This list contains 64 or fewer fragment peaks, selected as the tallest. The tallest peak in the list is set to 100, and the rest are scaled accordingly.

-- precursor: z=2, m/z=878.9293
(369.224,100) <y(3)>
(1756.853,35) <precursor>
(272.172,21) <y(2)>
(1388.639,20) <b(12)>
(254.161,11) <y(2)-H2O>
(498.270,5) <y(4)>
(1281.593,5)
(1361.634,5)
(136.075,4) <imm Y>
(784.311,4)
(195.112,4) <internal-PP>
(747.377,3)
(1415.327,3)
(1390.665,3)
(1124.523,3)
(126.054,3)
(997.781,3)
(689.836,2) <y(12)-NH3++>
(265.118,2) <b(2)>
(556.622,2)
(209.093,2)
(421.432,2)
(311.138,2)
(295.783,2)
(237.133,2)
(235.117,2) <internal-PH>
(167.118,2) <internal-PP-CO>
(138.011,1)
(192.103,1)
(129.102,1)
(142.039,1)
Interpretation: YTPPPHHSGREEPRP
P(correct): 90%
Modifications: none | Chemical formula: C77H113N25O23 | Mass error: -0.0 ppm | Share of listed intensity explained: 82% | Cleavages seen: 4 of 14

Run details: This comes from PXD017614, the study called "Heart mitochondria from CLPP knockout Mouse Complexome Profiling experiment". The specimen is from Mus musculus. Sample conditions: material: heart mitochondria; extract: digitonin, BN-PAGE gel slices. Digested with trypsin. The data come from Q Exactive. Where isotope peaks gave a fragment's charge, it was converted to its singly charged m/z.